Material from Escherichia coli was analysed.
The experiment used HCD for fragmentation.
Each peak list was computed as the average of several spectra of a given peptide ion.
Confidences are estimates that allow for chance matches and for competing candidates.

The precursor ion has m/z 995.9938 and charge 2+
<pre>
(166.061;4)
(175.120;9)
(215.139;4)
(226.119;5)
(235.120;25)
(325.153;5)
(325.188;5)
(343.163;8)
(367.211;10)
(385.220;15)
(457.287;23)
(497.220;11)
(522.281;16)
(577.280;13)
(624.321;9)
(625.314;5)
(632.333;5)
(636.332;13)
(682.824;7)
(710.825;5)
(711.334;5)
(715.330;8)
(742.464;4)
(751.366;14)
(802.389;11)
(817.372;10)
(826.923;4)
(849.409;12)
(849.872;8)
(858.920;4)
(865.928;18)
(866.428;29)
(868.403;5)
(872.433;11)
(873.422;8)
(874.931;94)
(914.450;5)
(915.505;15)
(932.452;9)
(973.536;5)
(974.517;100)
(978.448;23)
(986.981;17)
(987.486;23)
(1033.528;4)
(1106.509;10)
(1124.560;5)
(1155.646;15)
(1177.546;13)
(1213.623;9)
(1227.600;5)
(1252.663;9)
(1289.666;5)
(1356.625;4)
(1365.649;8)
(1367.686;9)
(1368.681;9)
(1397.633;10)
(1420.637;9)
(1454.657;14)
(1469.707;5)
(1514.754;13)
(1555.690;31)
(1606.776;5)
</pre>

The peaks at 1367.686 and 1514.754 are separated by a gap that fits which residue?
The spacing comes out at 147.068. That corresponds to phenylalanine (F), residue mass 147.068.

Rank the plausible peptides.
LEPHFDKQTMEIHHTK (prob. 99%)

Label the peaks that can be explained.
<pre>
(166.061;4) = n/a
(175.120;9) = n/a
(215.139;4) = a2
(226.119;5) = n/a
(235.120;25) = int. PH
(325.153;5) = n/a
(325.188;5) = n/a
(343.163;8) = n/a
(367.211;10) = y3-18
(385.220;15) = y3
(457.287;23) = n/a
(497.220;11) = int. PHFD
(522.281;16) = y4
(577.280;13) = n/a
(624.321;9) = b5
(625.314;5) = int. PHFDK
(632.333;5) = n/a
(636.332;13) = n/a
(682.824;7) = n/a
(710.825;5) = n/a
(711.334;5) = n/a
(715.330;8) = n/a
(742.464;4) = n/a
(751.366;14) = n/a
(802.389;11) = n/a
(817.372;10) = n/a
(826.923;4) = n/a
(849.409;12) = b7-18
(849.872;8) = n/a
(858.920;4) = n/a
(865.928;18) = y14-18^2
(866.428;29) = y14-17^2
(868.403;5) = n/a
(872.433;11) = b14^2
(873.422;8) = n/a
(874.931;94) = y14^2
(914.450;5) = b15-17^2
(915.505;15) = n/a
(932.452;9) = n/a
(973.536;5) = n/a
(974.517;100) = n/a
(978.448;23) = b8-17
(986.981;17) = parent-18^2
(987.486;23) = parent-17^2
(1033.528;4) = n/a
(1106.509;10) = n/a
(1124.560;5) = y9
(1155.646;15) = n/a
(1177.546;13) = n/a
(1213.623;9) = n/a
(1227.600;5) = b10
(1252.663;9) = y10
(1289.666;5) = n/a
(1356.625;4) = b11
(1365.649;8) = n/a
(1367.686;9) = y11
(1368.681;9) = y11+i
(1397.633;10) = n/a
(1420.637;9) = n/a
(1454.657;14) = n/a
(1469.707;5) = b12
(1514.754;13) = y12
(1555.690;31) = n/a
(1606.776;5) = b13
</pre>

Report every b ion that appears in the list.
b5, b10, b11, b12, b13 and b14.

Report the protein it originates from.
Superoxide dismutase [Mn] (sodA, P00448), residues 15 to 30.

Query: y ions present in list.
y3, y4, y9, y10, y11, y12 and y14.

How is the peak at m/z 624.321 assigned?
At m/z 624.321 the ion is b5, which denotes the first 5 residues (LEPHF), charge 1+.